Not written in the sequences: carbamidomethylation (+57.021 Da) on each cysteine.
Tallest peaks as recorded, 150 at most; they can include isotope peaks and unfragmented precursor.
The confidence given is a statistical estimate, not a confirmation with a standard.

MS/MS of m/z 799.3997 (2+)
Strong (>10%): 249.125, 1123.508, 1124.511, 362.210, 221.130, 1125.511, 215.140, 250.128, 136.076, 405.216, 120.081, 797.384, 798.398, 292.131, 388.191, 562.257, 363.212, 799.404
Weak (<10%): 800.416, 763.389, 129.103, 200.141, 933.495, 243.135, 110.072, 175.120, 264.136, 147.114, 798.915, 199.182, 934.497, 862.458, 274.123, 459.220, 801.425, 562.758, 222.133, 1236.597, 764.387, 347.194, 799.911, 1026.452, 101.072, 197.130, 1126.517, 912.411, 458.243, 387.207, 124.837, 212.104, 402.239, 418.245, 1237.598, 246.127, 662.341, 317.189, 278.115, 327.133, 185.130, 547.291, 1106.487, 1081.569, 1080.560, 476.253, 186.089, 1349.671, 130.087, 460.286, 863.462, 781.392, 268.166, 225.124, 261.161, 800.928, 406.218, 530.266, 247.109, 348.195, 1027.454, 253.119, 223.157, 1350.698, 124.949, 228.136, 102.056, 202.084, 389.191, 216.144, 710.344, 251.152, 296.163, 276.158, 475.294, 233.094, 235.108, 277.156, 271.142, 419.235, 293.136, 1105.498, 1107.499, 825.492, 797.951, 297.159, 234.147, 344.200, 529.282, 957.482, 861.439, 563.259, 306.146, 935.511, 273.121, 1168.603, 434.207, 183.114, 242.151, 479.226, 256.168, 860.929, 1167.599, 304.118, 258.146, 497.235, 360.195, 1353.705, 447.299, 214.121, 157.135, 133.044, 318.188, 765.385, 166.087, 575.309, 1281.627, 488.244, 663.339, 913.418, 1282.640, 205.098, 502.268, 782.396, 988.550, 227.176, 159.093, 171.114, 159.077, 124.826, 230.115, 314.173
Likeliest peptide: TFLIPNDSYETAAR, 99%
Modifications: none
Elemental formula: C71H108N18O24
Bonds covered: 9 of 13
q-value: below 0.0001
Source protein: Mitochondrial thiamine pyrophosphate carrier 1 (LEU5, A0A1D8PG00)
Position in protein: 149-162
Protein's organism: Candida albicans
Precursor neutral mass: 1596.785 Da
Matched peaks:
imm E: 102.06
imm F: 120.08
imm Y: 136.08
y1: 175.12
int. LI-CO: 199.18
int. PN: 212.10
a2: 221.13
a2 M+1: 222.13
int. LI: 227.18
b2: 249.13
b2 M+1: 250.13
int. FL: 261.16
int. PND: 327.13
b3-H2O: 344.20
b3: 362.21
b3 M+1: 363.21
y4: 418.25
a4: 447.30
b4: 475.29
y5: 547.29
y10 2+: 562.26
y10 2+ M+1: 562.76
y10 2+ M+2: 563.26
y7: 797.38
precursor 2+: 799.40
precursor 2+ M+1: 799.91
precursor 2+ M+2: 800.42
y8: 912.41
y8 M+1: 913.42
y9: 1026.45
y9 M+1: 1027.45
y10-H2O: 1105.50
y10-NH3: 1106.49
y10-NH3 M+1: 1107.50
y10: 1123.51
y10 M+1: 1124.51
y10 M+2: 1125.51
y10 M+3: 1126.52
y11: 1236.60
y11 M+1: 1237.60
y12: 1349.67
Further peaks fit a co-eluting peptide: ELANSFAVTSDIAEK/2 at m/z 797.91, with y1 147.11, b2 243.14, y2 276.16, b3 314.17, y3 347.19, y5 575.31, y6 662.34, y7 763.39, y8 862.46, y9 933.50, y10 1080.56, y11 1167.60

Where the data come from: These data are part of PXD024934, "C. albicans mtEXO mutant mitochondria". The specimen is from Candida albicans. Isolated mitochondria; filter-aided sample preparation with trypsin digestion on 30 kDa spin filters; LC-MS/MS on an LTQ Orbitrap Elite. Digestion of the proteins employed trypsin. The instrument was LTQ Orbitrap Elite, and the fragmentation method was HCD.